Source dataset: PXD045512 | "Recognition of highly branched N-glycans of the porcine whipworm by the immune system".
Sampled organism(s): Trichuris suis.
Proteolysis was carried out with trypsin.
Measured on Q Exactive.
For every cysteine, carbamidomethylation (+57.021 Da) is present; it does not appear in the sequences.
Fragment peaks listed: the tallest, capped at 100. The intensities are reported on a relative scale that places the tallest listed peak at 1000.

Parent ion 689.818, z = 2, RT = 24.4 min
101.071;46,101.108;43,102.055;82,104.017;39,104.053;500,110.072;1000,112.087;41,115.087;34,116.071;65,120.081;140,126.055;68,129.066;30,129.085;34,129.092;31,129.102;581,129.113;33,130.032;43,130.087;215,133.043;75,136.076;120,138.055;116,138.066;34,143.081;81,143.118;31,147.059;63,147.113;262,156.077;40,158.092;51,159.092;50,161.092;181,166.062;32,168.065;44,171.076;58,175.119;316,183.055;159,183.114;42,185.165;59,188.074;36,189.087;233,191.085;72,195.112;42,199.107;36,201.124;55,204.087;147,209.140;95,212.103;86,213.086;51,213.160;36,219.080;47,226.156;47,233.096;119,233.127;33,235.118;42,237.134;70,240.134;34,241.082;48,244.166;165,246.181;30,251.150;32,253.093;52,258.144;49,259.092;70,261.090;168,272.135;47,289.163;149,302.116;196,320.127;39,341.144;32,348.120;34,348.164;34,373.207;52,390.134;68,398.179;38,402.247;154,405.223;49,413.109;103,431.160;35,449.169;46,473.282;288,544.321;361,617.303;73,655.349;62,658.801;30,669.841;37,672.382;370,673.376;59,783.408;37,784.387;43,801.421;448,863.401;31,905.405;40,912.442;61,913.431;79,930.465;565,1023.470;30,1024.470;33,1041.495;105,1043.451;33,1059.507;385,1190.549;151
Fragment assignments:
ion	m/z
y1 +R	175.119
y2 +N	289.163
y3 +L	402.247
y4 +A	473.282
y5 +A	544.321
y6 +Q	672.382
y7 +E	801.421
y8 +E	930.465
y9 +E	1059.507
y10 +M	1190.549
b2 +TS	189.087
b3 +M	320.127
b4 +E	449.169
y1-NH3	158.092
y2-NH3	272.135
y6-NH3	655.349
y7-H2O	783.408
y8-NH3	913.431
y9-H2O	1041.495
b2-H2O	171.076
b3-H2O	302.116
b4-H2O	431.160
a2	161.092
int(AA-CO)	115.087
int(AA)	143.081
int(SM-CO)	191.085
int(SM)	219.080
int(ME-CO)	233.096
int(EE-H2O)	241.082
int(EE)	259.092
int(ME)	261.090
int(SME)	348.120
int(MEE)	390.134
Q immonium	101.071
E immonium	102.055
M immonium	104.053
R-NH3 immonium	112.087
R immonium	129.113
Peptide candidates:
1. TSMEEEQAALNR | 0.99
Formula: C54H91N17O23S
Backbone bonds with an ion: 10 of 11
Neutral mass: 1377.621 Da
Residues the ladder does not order: T1-S2